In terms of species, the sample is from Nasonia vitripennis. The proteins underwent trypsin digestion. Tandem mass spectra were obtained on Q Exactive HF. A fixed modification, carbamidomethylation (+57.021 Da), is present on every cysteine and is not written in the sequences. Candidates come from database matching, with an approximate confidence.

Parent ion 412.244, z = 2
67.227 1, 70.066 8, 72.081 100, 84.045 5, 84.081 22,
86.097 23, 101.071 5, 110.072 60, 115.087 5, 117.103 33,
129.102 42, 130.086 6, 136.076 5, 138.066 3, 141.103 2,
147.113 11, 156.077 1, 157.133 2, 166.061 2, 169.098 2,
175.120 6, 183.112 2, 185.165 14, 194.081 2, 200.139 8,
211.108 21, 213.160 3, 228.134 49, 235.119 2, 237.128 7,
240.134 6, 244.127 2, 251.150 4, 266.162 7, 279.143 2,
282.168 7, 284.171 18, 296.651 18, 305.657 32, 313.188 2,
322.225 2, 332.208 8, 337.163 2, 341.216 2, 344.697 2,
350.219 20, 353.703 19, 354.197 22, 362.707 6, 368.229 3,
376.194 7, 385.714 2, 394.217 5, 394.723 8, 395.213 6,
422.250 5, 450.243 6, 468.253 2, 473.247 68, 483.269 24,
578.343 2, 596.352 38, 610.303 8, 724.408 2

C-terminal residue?
Lysine, written K.

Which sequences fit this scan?
VQIAQHK
Conf.: secure, 99%

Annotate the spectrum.
147.113 -> y(1), 284.171 -> y(2), 483.269 -> y(4), 596.352 -> y(5), 724.408 -> y(6), 362.707 -> y(6)²⁺, 228.134 -> b(2), 341.216 -> b(3), 129.102 -> y(1)-H2O, 130.086 -> y(1)-NH3, 266.162 -> y(2)-H2O, 394.217 -> y(3)-H2O, 354.197 -> y(6)-NH3²⁺, 211.108 -> b(2)-NH3, 200.139 -> a(2), 313.188 -> internal-QIA, 337.163 -> internal-AQH, 450.243 -> internal-IAQH, 72.081 -> Imm-V, 84.045 -> Imm-Q-NH3, 84.081 -> Imm-K-NH3, 86.097 -> Imm-L/I, 101.071 -> Imm-Q, 110.072 -> Imm-H
Looks chimeric with: VIHPGSGR/2 at m/z 411.73, with 175.120 -> y(1), 213.160 -> b(2), 350.219 -> b(3), 376.194 -> y(4), 473.247 -> y(5), 610.303 -> y(6)